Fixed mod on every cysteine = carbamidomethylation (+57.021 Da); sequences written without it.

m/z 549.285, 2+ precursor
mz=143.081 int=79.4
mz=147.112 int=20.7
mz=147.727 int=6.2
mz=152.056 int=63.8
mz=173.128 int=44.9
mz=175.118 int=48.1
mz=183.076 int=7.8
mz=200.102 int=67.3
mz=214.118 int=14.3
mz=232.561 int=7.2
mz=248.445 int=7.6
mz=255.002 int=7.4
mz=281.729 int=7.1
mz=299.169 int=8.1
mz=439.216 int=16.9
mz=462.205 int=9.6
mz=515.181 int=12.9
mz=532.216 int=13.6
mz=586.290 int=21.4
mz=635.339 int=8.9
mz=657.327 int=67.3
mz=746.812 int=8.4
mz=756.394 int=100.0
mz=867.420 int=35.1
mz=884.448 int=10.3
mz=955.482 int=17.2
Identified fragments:
| m/z | ion |
|---|---|
| 143.081 | b2 |
| 147.112 | y1 |
| 200.102 | internal-AQ |
| 214.118 | b3 |
| 299.169 | internal-AQV |
| 439.216 | y3 |
| 586.290 | y4 |
| 657.327 | y5 |
| 756.394 | y6 |
| 867.420 | y7-NH3 |
| 884.448 | y7 |
| 955.482 | y8 |
Putative peptide: AAAQVAFYEK
Reliability: confident
Also possible: nothing close
Mods: none; Monoisotopic mass: 1096.5553 Da; From protein: Myosin-3 (myo-3, P12844); Species: Caenorhabditis elegans; Measured neutral mass: 1096.555 Da; Stretches of unproven order: Y8-E9

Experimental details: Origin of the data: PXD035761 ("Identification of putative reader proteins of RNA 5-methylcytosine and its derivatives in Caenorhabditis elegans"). The analysed material came from Caenorhabditis elegans. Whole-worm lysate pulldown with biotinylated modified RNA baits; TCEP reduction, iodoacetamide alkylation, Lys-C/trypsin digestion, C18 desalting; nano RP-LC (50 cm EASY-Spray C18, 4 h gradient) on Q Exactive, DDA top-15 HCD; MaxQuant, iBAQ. Experimental condition: material: whole worm lysate, RNA bait pulldown; time: gravid adult; medium: NGM plates with E. coli HB101. The peptides come from proteins digested with trypsin. The mass spectrometer used for acquisition was Q Exactive. Processing: isotope clusters collapsed and converted to charge 1; other peaks left as measured.